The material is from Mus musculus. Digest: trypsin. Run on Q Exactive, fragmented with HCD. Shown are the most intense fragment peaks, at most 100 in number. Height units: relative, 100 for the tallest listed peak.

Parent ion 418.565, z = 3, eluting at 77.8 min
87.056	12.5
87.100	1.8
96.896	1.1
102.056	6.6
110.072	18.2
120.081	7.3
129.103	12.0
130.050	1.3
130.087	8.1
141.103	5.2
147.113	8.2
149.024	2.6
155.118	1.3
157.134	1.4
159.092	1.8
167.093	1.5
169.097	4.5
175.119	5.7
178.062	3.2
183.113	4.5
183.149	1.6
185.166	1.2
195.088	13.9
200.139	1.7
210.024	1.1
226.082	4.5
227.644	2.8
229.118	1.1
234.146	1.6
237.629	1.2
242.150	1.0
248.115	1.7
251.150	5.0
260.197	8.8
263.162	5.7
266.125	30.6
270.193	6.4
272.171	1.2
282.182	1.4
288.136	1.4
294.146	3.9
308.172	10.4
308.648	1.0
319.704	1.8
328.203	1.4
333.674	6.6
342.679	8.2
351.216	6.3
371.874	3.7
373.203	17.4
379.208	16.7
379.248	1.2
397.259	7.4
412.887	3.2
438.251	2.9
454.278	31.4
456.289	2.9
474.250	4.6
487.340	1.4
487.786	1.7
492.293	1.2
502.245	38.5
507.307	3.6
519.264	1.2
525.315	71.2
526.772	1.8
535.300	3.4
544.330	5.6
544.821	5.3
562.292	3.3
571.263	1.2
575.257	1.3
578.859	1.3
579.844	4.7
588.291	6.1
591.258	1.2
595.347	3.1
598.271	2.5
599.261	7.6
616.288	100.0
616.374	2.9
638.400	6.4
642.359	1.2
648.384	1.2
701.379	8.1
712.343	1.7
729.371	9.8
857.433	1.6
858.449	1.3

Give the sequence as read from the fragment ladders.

Neutral precursor mass: 1252.673 Da, from m/z 418.565 at charge 3+.

y series, reading in from the C-terminus, initial value water plus a proton (19.018):
y1 147.113: +128.095 = K
y2 260.197: +113.084 = L/I
y3 397.259: +137.062 = H
y4 454.278: +57.019 = G
y5 525.315: +71.037 = A
y6 638.400: +113.085 = L/I
Between the last y ion and the whole peptide (MH+): 615.28 = a gap, not read here

Take a proton (1.007) as the start and read the b series from the N-terminus:
b2 270.193: +269.186 = perhaps L/I + R (order unknown)
b3 373.203: +103.010 = C
b4 502.245: +129.042 = E
b5 616.288: +114.043 = N
b6 729.371: +113.083 = L/I
b? 857.433: +128.062 = perhaps Q, or A + G (order unknown)
From the final b ion to the full peptide (MH+, water subtracted): 378.24 = a gap, not read here

Partial sequence: [269.186 Da]CENLAGHLK. L stands for leucine or isoleucine, which have the same mass.

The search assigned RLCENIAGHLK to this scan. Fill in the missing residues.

The gap of 269.186 is RL, calculated 269.185.
The whole peptide comes to 1252.671 Da, against 1252.673 measured.

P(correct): 99%
Labelled peaks: 616.288 = b_5; 525.315 = y_5; 502.245 = b_4; 454.278 = y_4; 266.125 = int(AGH); 110.072 = H immonium; 373.203 = b_3; 379.208 = int(IAGH); 195.088 = int(GH); 87.056 = N immonium; 129.103 = y_1-18; 308.172 = int(GHL); 729.371 = b_6; 260.197 = y_2; 147.113 = y_1; 130.087 = y_1-17; 701.379 = a_6; 599.261 = b_5-17; 397.259 = y_3; 102.056 = E immonium; 270.193 = b_2; 638.400 = y_6; 588.291 = a_5; 263.162 = y_5^2; 251.150 = int(HL); 474.250 = a_4; 412.887 = p-17^3; 227.644 = y_4^2; 319.704 = y_6^2; 712.343 = b_6-17; 857.433 = b_8; 167.093 = int(GH-28); 379.248 = y_3-18; 308.648 = b_5^2; 242.150 = int(IAG)